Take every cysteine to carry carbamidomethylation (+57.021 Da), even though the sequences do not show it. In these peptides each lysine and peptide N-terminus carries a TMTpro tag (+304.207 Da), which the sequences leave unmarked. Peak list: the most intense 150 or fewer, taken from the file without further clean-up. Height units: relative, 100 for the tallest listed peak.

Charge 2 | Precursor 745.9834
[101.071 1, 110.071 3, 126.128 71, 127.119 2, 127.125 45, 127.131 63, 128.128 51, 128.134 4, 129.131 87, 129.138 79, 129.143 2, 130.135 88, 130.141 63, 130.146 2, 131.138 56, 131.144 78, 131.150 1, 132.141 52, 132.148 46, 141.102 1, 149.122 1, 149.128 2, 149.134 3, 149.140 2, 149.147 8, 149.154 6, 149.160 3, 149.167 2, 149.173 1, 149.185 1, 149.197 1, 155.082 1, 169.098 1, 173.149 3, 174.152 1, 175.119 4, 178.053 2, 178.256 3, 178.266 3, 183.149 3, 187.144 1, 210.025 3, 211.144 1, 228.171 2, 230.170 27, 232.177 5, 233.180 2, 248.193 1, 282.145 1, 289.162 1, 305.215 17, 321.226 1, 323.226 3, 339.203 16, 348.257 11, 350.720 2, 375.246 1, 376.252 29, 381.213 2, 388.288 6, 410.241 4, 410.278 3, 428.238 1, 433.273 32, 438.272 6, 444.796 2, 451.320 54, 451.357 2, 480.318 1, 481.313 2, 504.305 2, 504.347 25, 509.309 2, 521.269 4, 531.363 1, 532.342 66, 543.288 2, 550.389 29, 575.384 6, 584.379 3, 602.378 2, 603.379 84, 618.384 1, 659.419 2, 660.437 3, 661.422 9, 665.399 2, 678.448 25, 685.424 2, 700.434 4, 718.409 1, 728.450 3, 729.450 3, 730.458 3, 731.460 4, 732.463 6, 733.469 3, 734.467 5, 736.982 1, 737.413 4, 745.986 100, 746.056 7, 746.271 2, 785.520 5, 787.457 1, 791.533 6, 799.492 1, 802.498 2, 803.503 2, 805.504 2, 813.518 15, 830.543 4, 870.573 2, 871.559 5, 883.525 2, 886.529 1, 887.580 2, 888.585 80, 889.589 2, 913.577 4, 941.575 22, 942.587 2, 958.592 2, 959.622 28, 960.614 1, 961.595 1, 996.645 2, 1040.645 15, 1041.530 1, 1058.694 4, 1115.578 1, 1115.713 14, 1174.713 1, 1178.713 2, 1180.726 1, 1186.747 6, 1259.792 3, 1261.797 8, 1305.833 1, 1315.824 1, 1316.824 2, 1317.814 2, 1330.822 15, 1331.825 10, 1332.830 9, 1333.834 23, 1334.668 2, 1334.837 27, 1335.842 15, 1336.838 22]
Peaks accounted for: 101.071: immonium Q | 126.128: reporter | 127.119: reporter | 127.125: reporter | 127.131: reporter | 128.128: reporter | 128.134: reporter | 129.131: reporter | 129.138: reporter | 129.143: reporter | 130.135: reporter | 130.141: reporter | 130.146: reporter | 131.138: reporter | 131.144: reporter | 131.150: reporter | 132.141: reporter | 132.148: reporter | 141.102: internal AP-CO | 169.098: internal AP | 183.149: internal PL-CO | 211.144: internal PL | 305.215: whole tag | 339.203: internal PLQ | 348.257: a1+ | 376.252: b1+ | 410.241: internal APLQ | 433.273: b2+ | 438.272: internal PLQV | 444.796: y5++ | 451.320: y1+ | 480.318: y6++ | 504.347: a3+ | 532.342: b3+ | 550.389: y2+ | 575.384: a4+ | 603.379: b4+ | 660.437: y3-H2O+ | 661.422: y3-NH3+ | 678.448: y3+ | 700.434: b5+ | 736.982: prec-H2O++ | 745.986: prec++ | 785.520: a6+ | 791.533: y4+ | 813.518: b6+ | 871.559: y5-NH3+ | 888.585: y5+ | 889.589: y5+ M+1 | 913.577: a7+ | 941.575: b7+ | 959.622: y6+ | 1040.645: b8+ | 1058.694: y7+ | 1115.713: y8+
Proposed sequence: AGVAPLQVK
Probability correct: 99%
Also possible: n/a
PTMs: only the fixed ones | Calculated mass: 1489.9477 Da | Cleavages seen: 8 of 8 | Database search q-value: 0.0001 | Protein's organism: Mus musculus | Order not shown by the fragments: none

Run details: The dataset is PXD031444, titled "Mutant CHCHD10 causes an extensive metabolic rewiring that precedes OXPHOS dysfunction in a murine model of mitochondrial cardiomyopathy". Derived from Mus musculus. Experimental condition: material: heart. Protein cleavage by trypsin. Fragmentation by HCD; spectra measured on Orbitrap Fusion Lumos.